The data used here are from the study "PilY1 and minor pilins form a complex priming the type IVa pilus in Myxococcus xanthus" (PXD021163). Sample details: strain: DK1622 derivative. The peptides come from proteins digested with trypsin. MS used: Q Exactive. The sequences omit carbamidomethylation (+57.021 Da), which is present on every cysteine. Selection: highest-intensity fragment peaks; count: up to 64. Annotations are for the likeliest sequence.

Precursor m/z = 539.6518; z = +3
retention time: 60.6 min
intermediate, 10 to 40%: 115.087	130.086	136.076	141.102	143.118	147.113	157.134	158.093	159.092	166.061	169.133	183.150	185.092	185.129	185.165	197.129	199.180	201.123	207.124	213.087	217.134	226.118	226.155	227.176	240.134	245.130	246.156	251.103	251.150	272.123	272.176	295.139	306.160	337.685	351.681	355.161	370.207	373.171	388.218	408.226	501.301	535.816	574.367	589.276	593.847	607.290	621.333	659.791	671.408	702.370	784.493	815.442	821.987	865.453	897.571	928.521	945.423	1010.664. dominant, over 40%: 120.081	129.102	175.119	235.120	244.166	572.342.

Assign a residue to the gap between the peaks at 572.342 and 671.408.
Here the gap is 99.066, a match for valine (V) with its residue mass of 99.068.

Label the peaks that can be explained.
| m/z | ion |
|---|---|
| 147.113 | y1 +K |
| 244.166 | y2 +P |
| 388.218 | y4 +GS |
| 501.301 | y5 +L |
| 251.150 | y5^2 |
| 572.342 | y6 +A |
| 671.408 | y7 +V |
| 784.493 | y8 +L |
| 897.571 | y9 +L |
| 1010.664 | y10 +L |
| 574.367 | y11^2 +H |
| 373.171 | b3 +EKD |
| 607.290 | b5 +PH |
| 129.102 | y1-18 |
| 130.086 | y1-17 |
| 226.155 | y2-18 |
| 370.207 | y4-18 |
| 240.134 | b2-18 |
| 355.161 | b3-18 |
| 589.276 | b5-18 |
| 295.139 | b5-18^2 |
| 702.370 | b6-18 |
| 351.681 | b6-18^2 |
| 815.442 | b7-18 |
| 408.226 | b7-18^2 |
| 928.521 | b8-18 |

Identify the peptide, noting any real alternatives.
  EKDPHLLLVALGSPK (high)